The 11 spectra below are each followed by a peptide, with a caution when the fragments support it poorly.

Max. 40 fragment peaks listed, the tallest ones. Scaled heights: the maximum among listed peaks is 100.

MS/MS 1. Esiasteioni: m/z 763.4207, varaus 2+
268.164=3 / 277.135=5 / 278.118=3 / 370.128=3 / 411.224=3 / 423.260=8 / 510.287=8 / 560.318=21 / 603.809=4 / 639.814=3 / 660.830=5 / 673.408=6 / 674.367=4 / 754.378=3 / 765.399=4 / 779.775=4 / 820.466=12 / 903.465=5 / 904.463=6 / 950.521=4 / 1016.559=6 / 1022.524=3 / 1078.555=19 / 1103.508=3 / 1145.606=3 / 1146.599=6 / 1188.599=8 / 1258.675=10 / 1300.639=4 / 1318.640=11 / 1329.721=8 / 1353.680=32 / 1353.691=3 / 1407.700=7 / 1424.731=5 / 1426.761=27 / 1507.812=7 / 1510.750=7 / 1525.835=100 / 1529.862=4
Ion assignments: 1525.84 is prec, 1426.76 is y12, 1258.68 is y10, 1329.72 is y11, 510.29 is b5, 1016.56 is y8, 903.47 is y7, 1145.61 is y9, 268.16 is b3
What it could be:
1. VPALEITHTFLER	0.99
Chemical formula: C70H112N18O20
Cleavage: one end was not made by the enzyme
Order not fixed by the main ion series: T7-R13

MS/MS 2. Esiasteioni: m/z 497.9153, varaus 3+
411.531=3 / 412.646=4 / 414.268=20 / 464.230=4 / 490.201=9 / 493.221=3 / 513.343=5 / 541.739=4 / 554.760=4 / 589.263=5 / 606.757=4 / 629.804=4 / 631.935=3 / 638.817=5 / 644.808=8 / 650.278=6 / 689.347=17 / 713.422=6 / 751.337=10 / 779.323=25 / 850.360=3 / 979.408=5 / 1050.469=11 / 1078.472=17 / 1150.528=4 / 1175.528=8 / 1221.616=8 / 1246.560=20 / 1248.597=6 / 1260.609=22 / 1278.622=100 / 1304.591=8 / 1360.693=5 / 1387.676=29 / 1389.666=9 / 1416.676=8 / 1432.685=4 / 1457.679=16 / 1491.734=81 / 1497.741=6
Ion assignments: 1278.62 is y12, 1491.73 is prec, 779.32 is b7, 1260.61 is y12-H2O, 414.27 is y4, 1246.56 is b12, 689.35 is y13^2, 1078.47 is b10, 1050.47 is a10, 1221.62 is y11, 1175.53 is b11, 650.28 is b6, 713.42 is y7, 1360.69 is y13-NH3, 513.34 is y5, 979.41 is b9, 554.76 is y10^2, 850.36 is b8
What it could be:
1. NVGLDIEAEVPAVK and a calcium ion in place of two protons (+37.947 Da), position not fixed by the fragments	0.90

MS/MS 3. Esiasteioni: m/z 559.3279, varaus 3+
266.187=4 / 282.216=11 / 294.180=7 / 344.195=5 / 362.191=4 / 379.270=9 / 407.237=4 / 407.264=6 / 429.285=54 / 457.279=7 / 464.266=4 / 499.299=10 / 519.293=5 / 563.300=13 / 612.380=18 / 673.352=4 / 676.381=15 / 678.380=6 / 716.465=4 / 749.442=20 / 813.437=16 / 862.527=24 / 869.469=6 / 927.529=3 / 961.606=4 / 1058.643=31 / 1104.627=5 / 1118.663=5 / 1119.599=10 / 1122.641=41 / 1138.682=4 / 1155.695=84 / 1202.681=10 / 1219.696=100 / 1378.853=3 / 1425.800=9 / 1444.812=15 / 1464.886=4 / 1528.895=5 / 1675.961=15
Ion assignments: 1219.70 is y10, 1155.70 is y10-CH4SO, 429.29 is a4, 1122.64 is y9, 1058.64 is y9-CH4SO, 862.53 is y7-CH4SO, 749.44 is y6-CH4SO, 612.38 is y5-CH4SO, 813.44 is y6, 1675.96 is prec, 676.38 is y5, 563.30 is y4, 499.30 is y4-CH4SO, 294.18 is int T(-18.01)LP, 457.28 is b4, 407.26 is int LT(-18.01)LP, 1528.90 is y13, 344.20 is b3
What it could be:
1. FLT(-18.01)LPPVLHLQLM(+15.99)R	0.85
Chemical formula: C80H130N20O17S
Order not fixed by the main ion series: L2-T3, P6-L8, Q11-R14

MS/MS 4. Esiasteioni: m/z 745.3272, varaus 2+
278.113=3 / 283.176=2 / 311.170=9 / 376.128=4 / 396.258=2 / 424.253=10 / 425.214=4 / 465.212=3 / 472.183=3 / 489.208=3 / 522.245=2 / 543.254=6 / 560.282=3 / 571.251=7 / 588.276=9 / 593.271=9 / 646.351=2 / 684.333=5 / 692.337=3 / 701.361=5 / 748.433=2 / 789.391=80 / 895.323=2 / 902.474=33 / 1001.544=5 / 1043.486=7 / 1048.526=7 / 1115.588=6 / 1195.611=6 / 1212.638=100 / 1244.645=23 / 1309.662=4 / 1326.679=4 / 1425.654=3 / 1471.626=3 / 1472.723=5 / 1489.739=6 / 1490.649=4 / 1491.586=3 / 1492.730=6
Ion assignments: nothing assigned
What it could be: unknown

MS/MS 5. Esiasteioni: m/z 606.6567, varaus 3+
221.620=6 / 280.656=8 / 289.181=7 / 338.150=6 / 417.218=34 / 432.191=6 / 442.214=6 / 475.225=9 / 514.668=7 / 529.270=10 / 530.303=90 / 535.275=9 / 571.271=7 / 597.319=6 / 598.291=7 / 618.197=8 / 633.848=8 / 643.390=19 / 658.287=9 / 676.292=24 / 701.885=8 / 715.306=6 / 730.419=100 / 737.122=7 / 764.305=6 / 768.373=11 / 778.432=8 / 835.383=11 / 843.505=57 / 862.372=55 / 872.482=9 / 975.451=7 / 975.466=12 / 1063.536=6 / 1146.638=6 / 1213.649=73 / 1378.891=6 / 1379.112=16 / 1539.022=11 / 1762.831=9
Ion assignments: 730.42 is y7, 530.30 is y5, 843.51 is y8, 862.37 is b7, 417.22 is y4, 676.29 is b6, 643.39 is y6, 975.47 is b8, 658.29 is b6-H2O, 475.23 is b4
What it could be:
1. M(+15.99)VEVSNWLLSLLGANR	0.99
Chemical formula: C80H132N22O24S
Cleavage: one end was not made by the enzyme
Order not fixed by the main ion series: M1-V4, S5-N6, G13-R16

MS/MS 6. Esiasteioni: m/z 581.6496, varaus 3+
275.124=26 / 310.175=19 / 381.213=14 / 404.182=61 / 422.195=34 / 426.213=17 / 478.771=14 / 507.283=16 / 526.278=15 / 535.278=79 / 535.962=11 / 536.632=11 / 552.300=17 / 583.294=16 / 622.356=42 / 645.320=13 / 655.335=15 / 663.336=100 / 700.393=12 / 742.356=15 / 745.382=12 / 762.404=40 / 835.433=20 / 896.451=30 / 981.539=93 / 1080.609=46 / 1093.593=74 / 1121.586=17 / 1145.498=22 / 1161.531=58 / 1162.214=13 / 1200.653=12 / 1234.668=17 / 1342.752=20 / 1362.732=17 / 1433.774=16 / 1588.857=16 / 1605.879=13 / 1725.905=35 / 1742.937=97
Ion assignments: 663.34 is b5, 1742.94 is prec, 981.54 is y8, 535.28 is b4, 1093.59 is a9, 404.18 is b3-H2O, 1080.61 is y9, 622.36 is y5, 762.40 is b6, 422.20 is b3, 275.12 is b2, 310.18 is y2, 1121.59 is b9, 426.21 is y7-NH3^2, 1362.73 is b11, 1234.67 is b10, 507.28 is a4, 1433.77 is b12, 1588.86 is y13-NH3, 526.28 is int HFLQ, 381.21 is y3, 645.32 is b5-H2O, 1605.88 is y13, 745.38 is b6-NH3, 535.96 is y13^3
What it could be:
1. HHFLQVLT(-18.01)YLQAYK	0.85
Chemical formula: C85H123N21O19
Order not fixed by the main ion series: L7-Y9, Y13-K14

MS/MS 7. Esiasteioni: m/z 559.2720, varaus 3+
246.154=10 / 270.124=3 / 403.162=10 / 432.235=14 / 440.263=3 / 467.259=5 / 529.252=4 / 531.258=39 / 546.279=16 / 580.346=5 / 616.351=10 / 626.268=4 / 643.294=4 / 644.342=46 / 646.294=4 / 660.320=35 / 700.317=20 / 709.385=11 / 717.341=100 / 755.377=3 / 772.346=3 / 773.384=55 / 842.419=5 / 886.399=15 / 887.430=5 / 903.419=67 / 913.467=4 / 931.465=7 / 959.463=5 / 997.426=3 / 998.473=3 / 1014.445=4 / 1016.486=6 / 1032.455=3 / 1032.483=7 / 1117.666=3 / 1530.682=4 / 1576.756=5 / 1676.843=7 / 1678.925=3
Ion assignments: 717.34 is y6, 903.42 is y7, 773.38 is b7, 644.34 is b6, 531.26 is b5, 660.32 is y5, 700.32 is y6-NH3, 546.28 is y4, 886.40 is y7-NH3, 432.24 is y3, 709.39 is b7-CH4SO, 403.16 is int PGTM(+15.99), 246.15 is y2, 616.35 is a6, 931.47 is a8, 1016.49 is b9, 467.26 is b5-CH4SO, 959.46 is b8, 580.35 is b6-CH4SO, 643.29 is y5-NH3, 1530.68 is y13-NH3, 529.25 is y4-NH3, 1014.45 is y8-H2O, 755.38 is b7-H2O, 998.47 is b9-H2O, 1032.46 is y8
What it could be:
1. KPGTM(+15.99)IEWGNNWAR	0.98
Chemical formula: C74H110N22O21S
Cleavage: one end was not made by the enzyme
Order not fixed by the main ion series: K1-M5, A13-R14

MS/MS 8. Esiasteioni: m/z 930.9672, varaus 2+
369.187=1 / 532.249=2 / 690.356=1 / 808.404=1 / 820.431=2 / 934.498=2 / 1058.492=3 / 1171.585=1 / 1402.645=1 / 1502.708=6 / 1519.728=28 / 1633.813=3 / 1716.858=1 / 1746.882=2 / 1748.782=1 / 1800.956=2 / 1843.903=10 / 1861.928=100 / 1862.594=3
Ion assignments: 1519.73 is y12, 1502.71 is y12-NH3, 1058.49 is y8, 532.25 is y4, 690.36 is b6, 369.19 is y3, 808.40 is y6, 1171.59 is y9
What it could be:
1. DLIPNHLSYYIYNHV	0.90
Chemical formula: C88H125N21O24
Cleavage: one end was not made by the enzyme
Order not fixed by the main ion series: D1-I3, P4-H6, S8-Y9, Y10-I11, N13-V15

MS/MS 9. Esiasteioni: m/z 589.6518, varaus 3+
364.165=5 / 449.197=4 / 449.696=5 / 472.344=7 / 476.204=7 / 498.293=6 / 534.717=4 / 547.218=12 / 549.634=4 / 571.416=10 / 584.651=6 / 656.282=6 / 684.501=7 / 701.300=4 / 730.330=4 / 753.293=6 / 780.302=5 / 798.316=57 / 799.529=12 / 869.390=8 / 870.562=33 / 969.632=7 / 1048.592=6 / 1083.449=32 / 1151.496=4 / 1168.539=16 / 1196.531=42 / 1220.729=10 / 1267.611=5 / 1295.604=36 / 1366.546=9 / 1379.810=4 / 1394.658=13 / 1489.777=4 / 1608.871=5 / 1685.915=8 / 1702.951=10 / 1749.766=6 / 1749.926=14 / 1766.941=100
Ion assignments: 1766.94 is prec, 798.32 is b8, 1196.53 is b12, 1295.60 is b13, 870.56 is y8, 1083.45 is b11, 1168.54 is a12, 1394.66 is b14, 799.53 is y7, 547.22 is b6, 1220.73 is y11, 571.42 is y5, 969.63 is y9, 684.50 is y6, 472.34 is y4, 476.20 is b10-NH3^2, 780.30 is b8-H2O, 1267.61 is a13, 1608.87 is y15, 449.20 is b9^2
What it could be:
1. GTM(+15.99)TT(-18.01)GHNVADLVVILK	0.30
2. GTM(+15.99)T(-18.01)TGHNVADLVVILK	0.30
3. GT(-18.01)M(+15.99)TTGHNVADLVVILK	0.25

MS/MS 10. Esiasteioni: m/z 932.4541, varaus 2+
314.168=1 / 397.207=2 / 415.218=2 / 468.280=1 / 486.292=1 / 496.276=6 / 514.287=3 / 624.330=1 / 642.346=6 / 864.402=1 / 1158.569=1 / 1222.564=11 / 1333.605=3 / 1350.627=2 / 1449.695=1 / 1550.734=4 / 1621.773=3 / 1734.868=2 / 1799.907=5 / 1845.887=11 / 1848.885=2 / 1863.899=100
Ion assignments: 1863.90 is prec, 1222.56 is y10, 496.28 is b5-H2O, 642.35 is b6, 1550.73 is y13, 514.29 is b5, 1333.61 is y11-NH3, 1621.77 is y14, 1350.63 is y11, 397.21 is b4-H2O, 415.22 is b4, 1734.87 is y15, 1158.57 is y10-CH4SO, 314.17 is b3, 624.33 is b6-H2O, 1449.70 is y12, 486.29 is a5
What it could be:
1. ELATVQPGQNFHM(+15.99)FTK	0.90
Chemical formula: C83H126N22O25S
Cleavage: one end was not made by the enzyme
Order not fixed by the main ion series: P7-K16

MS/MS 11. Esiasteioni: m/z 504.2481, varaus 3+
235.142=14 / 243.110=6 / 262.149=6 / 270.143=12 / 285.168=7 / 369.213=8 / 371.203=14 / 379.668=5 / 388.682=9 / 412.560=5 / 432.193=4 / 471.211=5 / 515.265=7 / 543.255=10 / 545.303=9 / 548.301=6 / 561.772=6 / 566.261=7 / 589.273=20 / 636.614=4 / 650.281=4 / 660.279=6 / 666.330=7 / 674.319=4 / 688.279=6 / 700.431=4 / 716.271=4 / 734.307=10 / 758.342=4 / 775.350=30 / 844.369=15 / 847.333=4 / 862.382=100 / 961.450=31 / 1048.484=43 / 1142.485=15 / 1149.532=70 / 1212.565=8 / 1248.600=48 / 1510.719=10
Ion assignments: 862.38 is y6, 1149.53 is y9, 1248.60 is y10, 1048.48 is y8, 961.45 is y7, 775.35 is y5, 589.27 is y4, 844.37 is y6-H2O, 235.14 is a2, 371.20 is y3, 566.26 is y9-H2O^2, 379.67 is y5-NH3^2
What it could be:
1. YVVTSVSWW(+31.99)SHK	0.90
Chemical formula: C71H99N17O20
Order not fixed by the main ion series: Y1-V2, S10-K12

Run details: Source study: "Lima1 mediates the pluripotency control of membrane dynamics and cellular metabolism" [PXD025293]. Sampled organism(s): Mus musculus. The protease here was trypsin. The spectra were recorded on timsTOF Pro. Charge deconvolution was applied to those fragments whose charge was readable.